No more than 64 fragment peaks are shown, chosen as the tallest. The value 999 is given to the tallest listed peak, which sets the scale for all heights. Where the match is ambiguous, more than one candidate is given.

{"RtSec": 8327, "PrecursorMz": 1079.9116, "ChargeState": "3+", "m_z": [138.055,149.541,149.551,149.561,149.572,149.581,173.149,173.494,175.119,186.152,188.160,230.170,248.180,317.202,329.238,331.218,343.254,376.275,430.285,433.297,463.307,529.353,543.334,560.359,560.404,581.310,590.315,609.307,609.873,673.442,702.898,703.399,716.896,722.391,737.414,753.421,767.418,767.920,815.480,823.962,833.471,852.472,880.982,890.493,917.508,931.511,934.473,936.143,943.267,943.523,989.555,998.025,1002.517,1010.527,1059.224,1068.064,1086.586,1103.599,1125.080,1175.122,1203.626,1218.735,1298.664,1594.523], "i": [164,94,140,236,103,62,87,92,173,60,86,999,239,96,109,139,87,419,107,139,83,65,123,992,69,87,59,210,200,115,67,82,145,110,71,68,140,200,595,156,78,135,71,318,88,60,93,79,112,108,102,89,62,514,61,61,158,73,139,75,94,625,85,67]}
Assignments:
ion	m/z
tag ion	230.170
y3	560.359
y1	376.275
y6	890.493
b9²⁺ iso1	767.920
y8-NH3	1086.586
b10²⁺	823.962
b8²⁺	716.896
b9²⁺	767.418
b1	331.218
b16²⁺	1125.080
b11²⁺	852.472
y3-NH3	543.334
y4	673.442
b2	430.285
y7	989.555
y2	463.307
b4	703.399
y5	833.471
y8	1103.599
b12²⁺	880.982
b14-H2O²⁺	1002.517
b15²⁺	1068.064
b13²⁺	931.511
b3	590.315
Putative peptide: [TMT6plex]-TVC[Carbamidomethyl]IEK[TMT6plex]NETLGGTC[Carbamidomethyl]LNVGC[Carbamidomethyl]IPSK[TMT6plex] 0.99
Calculated mass: 3236.7176 Da | Neutral mass: 3236.713 Da | Order not fixed by the main ion series: E5-E8, C14-L15

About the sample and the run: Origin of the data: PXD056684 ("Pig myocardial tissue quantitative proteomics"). organism=Sus scrofa domesticus. Experimental condition: strain: Large White; material: myocardial tissue. Protein cleavage by trypsin. Instrument and fragmentation method: Orbitrap Fusion, HCD.